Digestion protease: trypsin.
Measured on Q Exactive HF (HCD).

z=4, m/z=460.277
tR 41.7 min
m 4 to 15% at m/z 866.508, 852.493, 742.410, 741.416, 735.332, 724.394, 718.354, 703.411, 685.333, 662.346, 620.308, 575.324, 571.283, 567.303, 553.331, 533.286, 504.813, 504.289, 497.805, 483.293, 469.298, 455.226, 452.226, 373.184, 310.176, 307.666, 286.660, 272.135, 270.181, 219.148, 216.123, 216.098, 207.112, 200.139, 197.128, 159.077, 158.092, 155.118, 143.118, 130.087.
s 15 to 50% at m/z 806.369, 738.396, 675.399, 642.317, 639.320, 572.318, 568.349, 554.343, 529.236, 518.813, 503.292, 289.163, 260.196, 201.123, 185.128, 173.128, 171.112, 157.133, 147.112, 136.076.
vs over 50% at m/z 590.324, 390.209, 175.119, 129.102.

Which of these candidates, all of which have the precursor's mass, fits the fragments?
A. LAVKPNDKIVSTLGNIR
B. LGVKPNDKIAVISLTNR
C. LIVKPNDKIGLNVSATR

Option B: LGVKPNDKIAVISLTNR.

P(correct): 0.99
Marked peaks:
m/z 143.118: a2
m/z 157.133: internal IA-CO
m/z 158.092: y1-NH3
m/z 171.112: b2
m/z 173.128: internal IS-CO
m/z 175.119: y1
m/z 185.128: internal IA
m/z 201.123: internal IS
m/z 216.098: internal TN
m/z 270.181: b3
m/z 272.135: y2-NH3
m/z 286.660: y5-H2O++
m/z 289.163: y2
m/z 373.184: y3-NH3
m/z 390.209: y3
m/z 455.226: internal KPND
m/z 483.293: b9++
m/z 503.292: y4
m/z 518.813: b10++
m/z 568.349: b11++
m/z 572.318: y5-H2O
m/z 590.324: y5
m/z 703.411: y6
m/z 724.394: b7
m/z 852.493: b8